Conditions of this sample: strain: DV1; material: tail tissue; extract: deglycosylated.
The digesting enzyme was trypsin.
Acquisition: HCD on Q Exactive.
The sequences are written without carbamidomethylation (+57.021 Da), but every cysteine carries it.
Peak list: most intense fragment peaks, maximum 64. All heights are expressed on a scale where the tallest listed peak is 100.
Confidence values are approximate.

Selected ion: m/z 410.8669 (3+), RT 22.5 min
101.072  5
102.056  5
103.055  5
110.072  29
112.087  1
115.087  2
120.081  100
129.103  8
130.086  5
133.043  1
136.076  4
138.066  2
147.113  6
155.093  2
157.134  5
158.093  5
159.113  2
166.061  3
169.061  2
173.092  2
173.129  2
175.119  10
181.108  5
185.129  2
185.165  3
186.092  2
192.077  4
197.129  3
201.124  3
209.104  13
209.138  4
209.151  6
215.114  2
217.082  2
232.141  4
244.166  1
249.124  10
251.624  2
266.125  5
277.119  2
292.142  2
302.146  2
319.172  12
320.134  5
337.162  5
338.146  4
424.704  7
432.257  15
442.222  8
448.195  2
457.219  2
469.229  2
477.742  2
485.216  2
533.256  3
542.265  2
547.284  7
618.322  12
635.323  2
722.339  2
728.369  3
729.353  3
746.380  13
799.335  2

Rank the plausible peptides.
FEAHQADLSGR (99%)

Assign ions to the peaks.
101.072  immonium Q
102.056  immonium E
110.072  immonium H
112.087  immonium R-NH3
120.081  immonium F
158.093  y1-NH3
173.129  internal LS-CO
175.119  y1
181.108  internal AH-CO
201.124  internal LS
209.104  internal AH
215.114  y2-NH3
232.141  y2
249.124  a2
266.125  internal HQ
277.119  b2
302.146  y3-NH3
319.172  y3
320.134  internal EAH-H2O
337.162  internal AHQ
338.146  internal EAH
432.257  y4
442.222  y8^2
457.219  a4
469.229  y9-NH3^2
477.742  y9^2
485.216  b4
533.256  y10-H2O^2
542.265  y10^2
547.284  y5
618.322  y6
728.369  y7-H2O
729.353  y7-NH3
746.380  y7
799.335  b7

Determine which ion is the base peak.
That's immonium F at m/z 120.081, in other words the immonium ion of phenylalanine.